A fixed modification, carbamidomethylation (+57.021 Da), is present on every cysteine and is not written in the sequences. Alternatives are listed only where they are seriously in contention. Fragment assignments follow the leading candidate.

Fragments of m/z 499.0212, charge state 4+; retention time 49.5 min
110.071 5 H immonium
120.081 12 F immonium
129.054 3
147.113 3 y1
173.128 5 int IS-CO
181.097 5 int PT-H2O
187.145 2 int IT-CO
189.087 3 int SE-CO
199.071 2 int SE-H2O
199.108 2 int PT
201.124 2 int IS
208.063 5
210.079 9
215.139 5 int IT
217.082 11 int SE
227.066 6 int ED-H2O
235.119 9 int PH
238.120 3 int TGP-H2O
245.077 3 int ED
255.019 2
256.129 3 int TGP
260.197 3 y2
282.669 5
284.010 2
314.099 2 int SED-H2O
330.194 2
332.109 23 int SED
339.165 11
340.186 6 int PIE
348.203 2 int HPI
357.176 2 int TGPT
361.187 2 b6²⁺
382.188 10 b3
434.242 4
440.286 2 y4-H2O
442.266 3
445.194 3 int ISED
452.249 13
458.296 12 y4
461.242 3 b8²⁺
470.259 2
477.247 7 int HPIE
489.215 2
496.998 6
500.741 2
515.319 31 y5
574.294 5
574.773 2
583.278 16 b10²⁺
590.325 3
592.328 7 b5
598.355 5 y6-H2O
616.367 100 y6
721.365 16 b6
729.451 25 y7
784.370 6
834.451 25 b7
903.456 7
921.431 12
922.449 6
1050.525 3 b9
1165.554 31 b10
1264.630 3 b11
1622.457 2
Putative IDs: {"FPHPIEISEDVITGPTIK": 0.99}
Elemental formula: C92H145N21O28
Monoisotopic mass: 1992.0568 Da
Matched intensity: 79%
Cleavages seen: 13 of 17
Organism: Homo sapiens
Neutral mass: 1992.056 Da
Order not fixed by the main ion series: F1-H3, P4-I5, P15-T16

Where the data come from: organism=Homo sapiens. Digest: trypsin. The fragments were produced by HCD.